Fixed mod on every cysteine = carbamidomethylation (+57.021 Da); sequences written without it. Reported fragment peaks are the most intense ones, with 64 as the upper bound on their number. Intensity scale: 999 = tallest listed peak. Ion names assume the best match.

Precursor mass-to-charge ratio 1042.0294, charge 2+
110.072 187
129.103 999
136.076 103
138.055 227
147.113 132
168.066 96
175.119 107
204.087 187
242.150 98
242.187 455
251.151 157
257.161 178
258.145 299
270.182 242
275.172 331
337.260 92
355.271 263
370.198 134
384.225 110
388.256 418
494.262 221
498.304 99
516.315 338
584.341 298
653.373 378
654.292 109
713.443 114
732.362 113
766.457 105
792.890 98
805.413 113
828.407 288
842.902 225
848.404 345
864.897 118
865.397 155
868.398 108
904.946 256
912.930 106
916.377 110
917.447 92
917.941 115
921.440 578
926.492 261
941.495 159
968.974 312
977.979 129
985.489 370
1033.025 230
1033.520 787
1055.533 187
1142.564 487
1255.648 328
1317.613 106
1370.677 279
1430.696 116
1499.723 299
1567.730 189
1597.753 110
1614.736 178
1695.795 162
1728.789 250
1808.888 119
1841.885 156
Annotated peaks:
- 147.113: y1+ +K
- 275.172: y2+ +Q
- 388.256: y3+ +I
- 516.315: y4+ +Q
- 653.373: y5+ +H
- 766.457: y6+ +L
- 926.492: y7+ +C
- 1055.533: y8+ +E
- 1142.564: y9+ +S
- 1255.648: y10+ +L
- 1370.677: y11+ +D
- 1499.723: y12+ +E
- 1614.736: y13+ +D
- 1728.789: y14+ +N
- 864.897: y14++
- 1841.885: y15+ +L
- 921.440: y15++
- 985.489: y16++ +K
- 242.187: b2+ +IK
- 355.271: b3+ +L
- 584.341: b5+ +ND
- 828.407: b7+ +ED
- 941.495: b8+ +L
- 1317.613: b11+ +SEC
- 1430.696: b12+ +L
- 1567.730: b13+ +H
- 1695.795: b14+ +Q
- 848.404: b14++
- 1808.888: b15+ +I
- 904.946: b15++
- 968.974: b16++ +Q
- 129.103: y1-H2O+
- 257.161: y2-H2O+
- 258.145: y2-NH3+
- 498.304: y4-H2O+
- 912.930: y15-NH3++
- 337.260: b3-H2O+
- 1033.025: precursor-H2O++
- 1033.520: precursor-NH3++
- 242.150: int(QI)
- 251.151: int(LH)
- 110.072: H immonium
- 865.397: y14++ M+1
Likeliest peptide: IKLNDEDLSECLHQIQK
Reliability: 99%
From protein: Cubilin (CUBN, O60494)
Measured neutral mass: 2082.044 Da

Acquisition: Sample: Homo sapiens. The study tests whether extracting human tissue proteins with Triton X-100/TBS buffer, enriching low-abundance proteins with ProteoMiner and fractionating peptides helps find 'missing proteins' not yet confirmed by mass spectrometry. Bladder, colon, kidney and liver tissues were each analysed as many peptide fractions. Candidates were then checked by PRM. The digesting enzyme was trypsin. Tandem mass spectra were obtained by HCD.